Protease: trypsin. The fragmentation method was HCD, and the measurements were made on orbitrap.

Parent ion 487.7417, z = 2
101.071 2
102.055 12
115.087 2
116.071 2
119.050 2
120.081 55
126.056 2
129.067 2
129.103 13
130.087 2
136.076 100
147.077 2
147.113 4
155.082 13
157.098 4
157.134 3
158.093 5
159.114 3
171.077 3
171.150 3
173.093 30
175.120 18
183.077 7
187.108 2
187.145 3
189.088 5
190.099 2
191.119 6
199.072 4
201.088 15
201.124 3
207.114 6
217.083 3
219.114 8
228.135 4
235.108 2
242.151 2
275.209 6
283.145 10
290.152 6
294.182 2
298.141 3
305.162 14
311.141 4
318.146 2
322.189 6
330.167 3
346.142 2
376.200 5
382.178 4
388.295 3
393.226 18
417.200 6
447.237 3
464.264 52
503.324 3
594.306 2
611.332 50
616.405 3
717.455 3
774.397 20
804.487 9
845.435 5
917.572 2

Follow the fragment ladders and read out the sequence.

Precursor neutral mass is 973.469 Da (m/z 487.7417, charge state 2+).

The y series goes from the C-terminus, and its starting value is water plus a proton (19.018):
y1 175.120: +156.102 = R
y2 322.189: +147.069 = F
y3 393.226: +71.037 = A
y4 464.264: +71.038 = A
y5 611.332: +147.068 = F
y6 774.397: +163.065 = Y
y7 845.435: +71.038 = A
Remaining mass between the last y ion and MH+: 129.04 = E

With a calculated mass of 973.466 Da, EAYFAAFR is the matched peptide.

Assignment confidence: near certain, 99%
Fragment assignments: 102.055 [a1], 120.081 [immonium F], 136.076 [immonium Y], 158.093 [y1-NH3], 173.093 [a2], 175.120 [y1], 183.077 [b2-H2O], 191.119 [FA-CO internal], 201.088 [b2], 207.114 [AY-CO internal], 219.114 [FA internal], 235.108 [AY internal], 283.145 [YF-CO internal], 290.152 [FAA internal], 305.162 [y2-NH3], 311.141 [YF internal], 322.189 [y2], 346.142 [b3-H2O], 376.200 [y3-NH3], 382.178 [AYF internal], 393.226 [y3], 447.237 [y4-NH3], 464.264 [y4], 594.306 [y5-NH3], 611.332 [y5], 774.397 [y6], 845.435 [y7]